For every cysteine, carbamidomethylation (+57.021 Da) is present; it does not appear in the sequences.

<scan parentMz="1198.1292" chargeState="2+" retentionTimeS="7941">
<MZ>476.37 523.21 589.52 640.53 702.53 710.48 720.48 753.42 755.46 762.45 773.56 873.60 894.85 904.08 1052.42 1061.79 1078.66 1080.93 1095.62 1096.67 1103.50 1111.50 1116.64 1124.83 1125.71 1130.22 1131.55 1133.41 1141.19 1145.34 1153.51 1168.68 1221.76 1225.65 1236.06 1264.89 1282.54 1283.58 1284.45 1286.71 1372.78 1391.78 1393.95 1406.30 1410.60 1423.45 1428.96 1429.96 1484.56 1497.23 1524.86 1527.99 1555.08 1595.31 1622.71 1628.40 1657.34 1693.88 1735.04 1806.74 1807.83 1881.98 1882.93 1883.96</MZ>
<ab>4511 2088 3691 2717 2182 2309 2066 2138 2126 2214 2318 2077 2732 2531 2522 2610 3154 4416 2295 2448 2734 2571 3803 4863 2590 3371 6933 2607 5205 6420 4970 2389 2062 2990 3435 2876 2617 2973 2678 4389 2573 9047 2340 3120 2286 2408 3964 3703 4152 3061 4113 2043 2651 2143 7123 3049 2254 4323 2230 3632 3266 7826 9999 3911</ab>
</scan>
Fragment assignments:
- 476.37: y4
- 589.52: y5 +L
- 702.53: y6 +I
- 773.56: y7 +A
- 1428.96: y12
- 1527.99: y13 +V
- 1881.98: y16 +PEQ
- 1153.51: b10
- 1282.54: b11 +E
- 1410.60: b12 +Q
- 762.45: b13++ +I
- 1622.71: b14 +V
- 1693.88: b15 +A
- 1806.74: b16 +I
- 904.08: b16++
- 1124.83: b20++
- 1095.62: y10-H2O
- 1225.65: y11-NH3
- 755.46: y7-H2O or y13-H2O++
- 1429.96: y12 13C
- 1807.83: b16 13C
- 1882.93: y16 13C
Proposed sequence: DAAQKPEQVWEQIVAILEKAE
P(correct): 0.99
Next best: n/a
Theoretical neutral mass: 2394.2431 Da; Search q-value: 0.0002; Measured neutral mass: 2394.244 Da

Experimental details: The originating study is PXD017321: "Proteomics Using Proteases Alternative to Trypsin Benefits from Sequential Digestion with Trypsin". The sample derives from Schizosaccharomyces pombe OY26. Sample conditions: strain: oy26; material: whole cell lysate; extract: in-gel digest with AspN. Proteins were subjected to digestion with Asp-N. Fragmentation was carried out by CID, with LTQ Orbitrap Elite as the instrument. The fragment scans are low resolution (about ±0.5 m/z).